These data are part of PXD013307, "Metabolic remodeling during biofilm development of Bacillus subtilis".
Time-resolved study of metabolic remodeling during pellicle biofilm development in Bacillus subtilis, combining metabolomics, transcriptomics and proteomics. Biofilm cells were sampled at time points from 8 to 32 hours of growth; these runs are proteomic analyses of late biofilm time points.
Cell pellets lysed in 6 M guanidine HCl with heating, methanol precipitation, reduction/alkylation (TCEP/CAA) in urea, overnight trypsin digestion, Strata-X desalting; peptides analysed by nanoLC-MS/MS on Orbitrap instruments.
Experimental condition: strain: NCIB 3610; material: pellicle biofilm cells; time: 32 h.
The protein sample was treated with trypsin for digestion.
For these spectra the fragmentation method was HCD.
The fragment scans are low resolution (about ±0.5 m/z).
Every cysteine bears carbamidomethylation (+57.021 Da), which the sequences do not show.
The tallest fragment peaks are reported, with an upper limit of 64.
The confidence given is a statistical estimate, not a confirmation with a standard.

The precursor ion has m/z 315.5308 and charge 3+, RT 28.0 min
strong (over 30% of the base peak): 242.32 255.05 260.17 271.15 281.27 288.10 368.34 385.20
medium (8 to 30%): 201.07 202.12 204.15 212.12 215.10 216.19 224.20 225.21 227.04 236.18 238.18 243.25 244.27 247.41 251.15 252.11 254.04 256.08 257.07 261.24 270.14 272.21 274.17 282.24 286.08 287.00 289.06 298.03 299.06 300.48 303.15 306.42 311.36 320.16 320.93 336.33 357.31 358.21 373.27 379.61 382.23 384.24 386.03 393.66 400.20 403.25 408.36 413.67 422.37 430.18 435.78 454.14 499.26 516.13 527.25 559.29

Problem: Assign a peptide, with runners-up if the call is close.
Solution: GKLTDGLIK
Reliability: 90%

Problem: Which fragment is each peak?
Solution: y2 (260.17) | a3 (271.15) | y4 (430.18) | b4 (400.20) | b3 (299.06) | y3 (373.27)

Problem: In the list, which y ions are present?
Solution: y2, y3 and y4.

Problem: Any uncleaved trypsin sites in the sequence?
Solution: 1: after K2.

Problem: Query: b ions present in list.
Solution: b3 and b4.

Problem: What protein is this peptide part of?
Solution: Oligosaccharides import ATP-binding protein MsmX (msmX, P94360), residues 245 to 253.